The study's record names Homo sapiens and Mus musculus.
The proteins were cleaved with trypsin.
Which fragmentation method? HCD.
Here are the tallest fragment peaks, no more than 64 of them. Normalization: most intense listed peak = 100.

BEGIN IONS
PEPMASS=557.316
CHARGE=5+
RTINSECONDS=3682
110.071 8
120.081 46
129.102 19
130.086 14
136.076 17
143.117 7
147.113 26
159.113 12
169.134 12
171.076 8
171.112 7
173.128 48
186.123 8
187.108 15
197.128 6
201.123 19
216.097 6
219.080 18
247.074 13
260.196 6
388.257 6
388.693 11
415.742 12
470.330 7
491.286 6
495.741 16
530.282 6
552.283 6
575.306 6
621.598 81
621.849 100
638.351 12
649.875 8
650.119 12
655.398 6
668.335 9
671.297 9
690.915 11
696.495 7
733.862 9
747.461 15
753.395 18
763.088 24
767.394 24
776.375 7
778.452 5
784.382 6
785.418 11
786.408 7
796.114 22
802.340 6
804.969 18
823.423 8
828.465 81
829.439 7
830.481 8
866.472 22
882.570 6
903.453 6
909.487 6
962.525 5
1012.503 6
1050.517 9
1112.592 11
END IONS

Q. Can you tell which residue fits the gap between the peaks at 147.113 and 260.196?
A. Between the peaks lies a gap of 113.083, matching leucine or isoleucine (L/I), for which the residue mass is 113.084.

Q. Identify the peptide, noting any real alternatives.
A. VSLPVNDRGHVDIALARPLIEEAGLK (prob. 0.99)

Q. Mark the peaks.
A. imm. H = 110.071, y1-H2O = 129.102, y1-NH3 = 130.086, y1 = 147.113, y3 2+ = 159.113, b2 = 187.108, y2 = 260.196, y4 = 388.257, y12 2+ = 655.398, y13 2+ = 690.915, y14 2+ = 747.461, y21 3+ = 763.088, b15-NH3 2+ = 785.418, y22 3+ = 796.114, y15 2+ = 804.969, y23 3+ = 828.465, b16 2+ = 829.439

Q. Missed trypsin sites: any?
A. Missed after R8; count 1.